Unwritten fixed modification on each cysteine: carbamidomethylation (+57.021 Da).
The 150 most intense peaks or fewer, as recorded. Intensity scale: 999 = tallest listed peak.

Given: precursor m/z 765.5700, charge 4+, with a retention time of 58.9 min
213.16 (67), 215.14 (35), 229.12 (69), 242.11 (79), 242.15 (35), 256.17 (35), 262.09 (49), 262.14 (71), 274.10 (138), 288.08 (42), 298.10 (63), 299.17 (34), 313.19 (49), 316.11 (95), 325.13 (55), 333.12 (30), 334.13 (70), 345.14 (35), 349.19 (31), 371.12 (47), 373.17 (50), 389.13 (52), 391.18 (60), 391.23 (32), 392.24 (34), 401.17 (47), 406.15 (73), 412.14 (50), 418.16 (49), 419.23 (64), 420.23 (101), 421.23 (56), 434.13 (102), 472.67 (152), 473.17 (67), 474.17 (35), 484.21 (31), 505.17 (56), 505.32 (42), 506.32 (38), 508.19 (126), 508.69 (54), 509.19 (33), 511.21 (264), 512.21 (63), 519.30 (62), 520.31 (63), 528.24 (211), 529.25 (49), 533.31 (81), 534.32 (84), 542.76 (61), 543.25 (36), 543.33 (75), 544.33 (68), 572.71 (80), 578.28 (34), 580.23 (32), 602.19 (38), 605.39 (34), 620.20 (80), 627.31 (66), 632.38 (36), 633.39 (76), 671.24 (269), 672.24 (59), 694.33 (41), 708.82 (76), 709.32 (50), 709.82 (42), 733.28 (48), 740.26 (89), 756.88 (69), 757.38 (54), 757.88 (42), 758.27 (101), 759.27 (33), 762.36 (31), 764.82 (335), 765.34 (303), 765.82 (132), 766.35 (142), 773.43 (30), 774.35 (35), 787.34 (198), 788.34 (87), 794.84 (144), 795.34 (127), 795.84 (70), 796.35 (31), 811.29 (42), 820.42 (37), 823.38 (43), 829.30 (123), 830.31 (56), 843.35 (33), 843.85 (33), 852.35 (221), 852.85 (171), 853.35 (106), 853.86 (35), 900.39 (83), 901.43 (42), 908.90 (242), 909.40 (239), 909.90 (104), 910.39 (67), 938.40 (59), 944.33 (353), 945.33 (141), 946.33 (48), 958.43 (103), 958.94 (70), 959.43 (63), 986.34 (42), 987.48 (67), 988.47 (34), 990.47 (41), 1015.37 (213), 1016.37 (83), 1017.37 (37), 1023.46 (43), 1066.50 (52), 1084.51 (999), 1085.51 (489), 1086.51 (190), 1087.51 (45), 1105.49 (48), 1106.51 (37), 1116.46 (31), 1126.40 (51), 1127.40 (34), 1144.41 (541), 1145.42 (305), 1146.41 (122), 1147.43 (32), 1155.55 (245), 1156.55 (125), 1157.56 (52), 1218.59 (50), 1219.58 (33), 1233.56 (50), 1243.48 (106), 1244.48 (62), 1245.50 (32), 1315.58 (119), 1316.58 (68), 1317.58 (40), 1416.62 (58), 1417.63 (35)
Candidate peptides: {"HCNVCSADAEVLDGDTCAPSICVHEDK": 0.99}
Intensity explained: 71%
Protein: Tenascin-like protein (GL50803_0010330, A8B2G0)
Protein positions: 145-171
Species: Giardia intestinalis
Neutral mass: 3058.251 Da
Interpreted peaks:
- 1084.51: y9
- 1144.41: b10
- 1085.51: y9 13C
- 944.33: b8
- 1145.42: b10 13C
- 671.24: b5
- 511.21: b4
- 1155.55: y10
- 908.90: y16++
- 909.40: y16++ 13C
- 852.35: y15++
- 1015.37: b9
- 528.24: y4
- 787.34: y6
- 1086.51: y9 13C2
- 852.85: y15++ 13C
- 472.67: b8++
- 794.84: y14++
- 945.33: b8 13C
- 274.10: internal-SAD
- 795.34: y14++ 13C
- 508.19: b9++
- 1156.55: y10 13C
- 829.30: b7
- 1146.41: b10 13C2
- 1315.58: y11
- 853.35: y15++ 13C2
- 1243.48: b11
- 909.90: y16++ 13C2
- 958.43: y17++
- 434.13: internal-CSAD
- 758.27: b6
- 316.11: internal-DAE
- 740.26: b6-H2O
- 788.34: y6 13C
- 1016.37: b9 13C
- 572.71: b10++
- 708.82: y12++
- 406.15: b7-H2O++
- 262.14: y2
- 795.84: y14++ 13C2
- 958.94: y17++ 13C
- 229.12: internal-EV
- 1316.58: y11 13C
- 473.17: b8++ 13C
- 213.16: internal-VL
- 910.39: y16++ 13C3
- 627.31: y5
- 512.21: b4 13C
- 298.10: b2
- 959.43: y17++ 13C2
- 1244.48: b11 13C
- 542.76: y9++
- 391.18: y3
- 672.24: b5 13C
- 1416.62: y12
- 830.31: b7 13C
- 508.69: b9++ 13C
- 1066.50: y9-H2O
- 1157.56: y10 13C2
- 389.13: internal-DGDT
- 1126.40: b10-H2O
- 709.32: y12++ 13C
- 373.17: y3-H2O
- 412.14: b3
- 262.09: internal-TC
- 401.17: internal-LDGD
- 1087.51: y9 13C3
- 288.08: internal-DGD
- 709.82: y12++ 13C2
- 1317.58: y11 13C2
- 1017.37: b9 13C2
- 853.86: y15++ 13C3
- 345.14: internal-SADA
- 578.28: y10++
- 1127.40: b10-H2O 13C
- 843.35: y15-H2O++
- 509.19: b9++ 13C2
- 759.27: b6 13C
- 843.85: y15-H2O++ 13C
- 333.12: internal-TCA

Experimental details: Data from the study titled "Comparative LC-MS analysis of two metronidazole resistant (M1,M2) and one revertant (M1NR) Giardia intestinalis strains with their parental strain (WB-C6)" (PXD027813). Source organism: Giardia lamblia ATCC 50803. Conditions of this sample: material: trophozoite cells; medium: TYI-S-33; strain: WB-C6; genotype: parental, metronidazole sensitive. Peptides were generated by digestion with trypsin. Note that the data were acquired on Q Exactive Plus with HCD fragmentation.